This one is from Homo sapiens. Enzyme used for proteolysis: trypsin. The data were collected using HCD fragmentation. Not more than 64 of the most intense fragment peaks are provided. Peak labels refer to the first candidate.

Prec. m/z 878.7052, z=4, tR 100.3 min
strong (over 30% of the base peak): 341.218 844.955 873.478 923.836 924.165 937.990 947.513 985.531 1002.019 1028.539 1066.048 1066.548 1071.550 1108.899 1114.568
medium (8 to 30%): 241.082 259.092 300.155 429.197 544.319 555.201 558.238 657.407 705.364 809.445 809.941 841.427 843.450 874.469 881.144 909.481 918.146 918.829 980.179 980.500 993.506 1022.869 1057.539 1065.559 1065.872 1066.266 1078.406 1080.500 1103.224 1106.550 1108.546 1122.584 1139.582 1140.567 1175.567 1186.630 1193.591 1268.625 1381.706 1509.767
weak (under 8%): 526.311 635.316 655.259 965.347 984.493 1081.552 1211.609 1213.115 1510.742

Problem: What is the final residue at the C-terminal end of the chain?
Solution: R, that is, arginine.

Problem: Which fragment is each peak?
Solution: 544.32: y4 | 657.41: y5 +L | 873.48: y7 +SE | 1186.63: y10 +ALE | 809.45: y13²⁺ +FQR | 844.96: y14²⁺ +A | 909.48: y15²⁺ +E | 937.99: y16²⁺ +G | 1002.02: y17²⁺ +Q | 1066.05: y18²⁺ +Q | 1122.58: y19²⁺ +L | 843.45: y22³⁺ +RGA | 881.14: y23³⁺ +L | 923.84: y24³⁺ +Q | 947.51: y25³⁺ +A | 985.53: y26³⁺ +N | 1028.54: y27³⁺ +E | 1071.55: y28³⁺ +E | 1114.57: y29³⁺ +E | 300.16: b3 +GLE | 429.20: b4 +E | 558.24: b5 +E | 1140.57: b10 | 1268.63: b12 +GA | 1381.71: b13 +L | 1509.77: b14 +Q | 526.31: y4-H2O | 993.51: y17-NH3²⁺ | 1057.54: y18-NH3²⁺ | 655.26: b6-NH3 | 241.08: internal EE-H2O | 259.09: internal EE | 809.94: y13²⁺ 13C | 924.17: y24³⁺ 13C | 1066.55: y18²⁺ 13C

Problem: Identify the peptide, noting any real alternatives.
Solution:
* GLEEENAQLRGALQQGEAFQRALESELQQLR | 99%

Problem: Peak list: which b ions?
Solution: b3, b4, b5, b10, b12, b13 and b14.